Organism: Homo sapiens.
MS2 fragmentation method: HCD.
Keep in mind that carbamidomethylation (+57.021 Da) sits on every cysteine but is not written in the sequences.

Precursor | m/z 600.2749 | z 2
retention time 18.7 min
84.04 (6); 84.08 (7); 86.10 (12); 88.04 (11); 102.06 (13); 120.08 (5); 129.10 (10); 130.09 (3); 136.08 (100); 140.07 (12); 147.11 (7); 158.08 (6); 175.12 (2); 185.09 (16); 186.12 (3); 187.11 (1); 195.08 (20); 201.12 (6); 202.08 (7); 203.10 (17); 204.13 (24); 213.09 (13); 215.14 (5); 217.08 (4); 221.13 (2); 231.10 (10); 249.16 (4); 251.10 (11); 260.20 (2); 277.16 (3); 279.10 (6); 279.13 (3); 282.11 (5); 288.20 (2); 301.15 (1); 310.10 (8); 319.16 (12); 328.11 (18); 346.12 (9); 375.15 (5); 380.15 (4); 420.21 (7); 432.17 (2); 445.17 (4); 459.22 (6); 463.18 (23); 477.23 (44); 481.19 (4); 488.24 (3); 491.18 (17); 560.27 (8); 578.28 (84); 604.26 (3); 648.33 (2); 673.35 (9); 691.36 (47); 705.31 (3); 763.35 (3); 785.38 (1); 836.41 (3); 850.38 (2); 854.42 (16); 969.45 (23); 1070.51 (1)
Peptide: ETDYLTGTDGK, high
PTMs: none | Error: -0.1 ppm | Explained intensity: 81% | Taxon: Homo sapiens | Observed mass: 1198.535 Da
Peak annotations:
84.04 (6) "immonium E-H2O"; 84.08 (7) "immonium K-NH3"; 86.10 (12) "immonium L/I"; 88.04 (11) "immonium D"; 102.06 (13) "a1"; 120.08 (5) "unknown"; 129.10 (10) "y1-H2O"; 130.09 (3) "y1-NH3"; 136.08 (100) "immonium Y"; 140.07 (12) "unknown"; 147.11 (7) "y1"; 158.08 (6) "unknown"; 175.12 (2) "unknown"; 185.09 (16) "unknown"; 186.12 (3) "y2-H2O"; 187.11 (1) "y2-NH3"; 195.08 (20) "unknown"; 201.12 (6) "unknown"; 202.08 (7) "unknown"; 203.10 (17) "a2"; 204.13 (24) "y2"; 213.09 (13) "b2-H2O"; 215.14 (5) "internal LT"; 217.08 (4) "internal TD"; 221.13 (2) "unknown"; 231.10 (10) "b2"; 249.16 (4) "internal YL-CO"; 251.10 (11) "internal DY-CO"; 260.20 (2) "unknown"; 277.16 (3) "internal YL"; 279.10 (6) "internal DY"; 279.13 (3) "unknown"; 282.11 (5) "unknown"; 288.20 (2) "unknown"; 301.15 (1) "y3-H2O"; 310.10 (8) "unknown"; 319.16 (12) "y3"; 328.11 (18) "b3-H2O"; 346.12 (9) "b3"; 375.15 (5) "internal TGTD"; 380.15 (4) "internal TDY"; 420.21 (7) "y4"; 432.17 (2) "unknown"; 445.17 (4) "unknown"; 459.22 (6) "y5-H2O"; 463.18 (23) "unknown"; 477.23 (44) "y5"; 481.19 (4) "unknown"; 488.24 (3) "unknown"; 491.18 (17) "b4-H2O"; 560.27 (8) "y6-H2O"; 578.28 (84) "y6"; 604.26 (3) "b5-H2O"; 648.33 (2) "unknown"; 673.35 (9) "y7-H2O"; 691.36 (47) "y7"; 705.31 (3) "b6-H2O"; 763.35 (3) "unknown"; 785.38 (1) "unknown"; 836.41 (3) "y8-H2O"; 850.38 (2) "unknown"; 854.42 (16) "y8"; 969.45 (23) "y9"; 1070.51 (1) "y10"